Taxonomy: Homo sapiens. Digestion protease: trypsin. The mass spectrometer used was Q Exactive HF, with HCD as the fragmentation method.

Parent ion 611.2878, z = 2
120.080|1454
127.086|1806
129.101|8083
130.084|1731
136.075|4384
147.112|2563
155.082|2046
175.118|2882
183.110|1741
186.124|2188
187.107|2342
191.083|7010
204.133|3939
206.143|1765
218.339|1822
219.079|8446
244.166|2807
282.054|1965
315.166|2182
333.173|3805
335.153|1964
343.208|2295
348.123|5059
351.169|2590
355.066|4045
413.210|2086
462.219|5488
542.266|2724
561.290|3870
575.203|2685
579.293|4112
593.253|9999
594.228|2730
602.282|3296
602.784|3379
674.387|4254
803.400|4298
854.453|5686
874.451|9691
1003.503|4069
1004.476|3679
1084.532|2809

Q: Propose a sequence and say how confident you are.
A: M(+15.99)AEAELVQ(+0.98)EGK, probability 99%

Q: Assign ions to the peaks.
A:
  129.10 y1-H2O
  130.08 y1-NH3
  147.11 y1
  155.08 b2-CH4SO
  186.12 y2-H2O
  187.11 y2-NH3
  191.08 a2
  204.13 y2
  219.08 b2
  315.17 y3-H2O
  333.17 y3
  348.12 b3
  462.22 y4
  561.29 y5
  602.28 prec-H2O²⁺
  602.78 prec-NH3²⁺
  803.40 y7
  874.45 y8
  1003.50 y9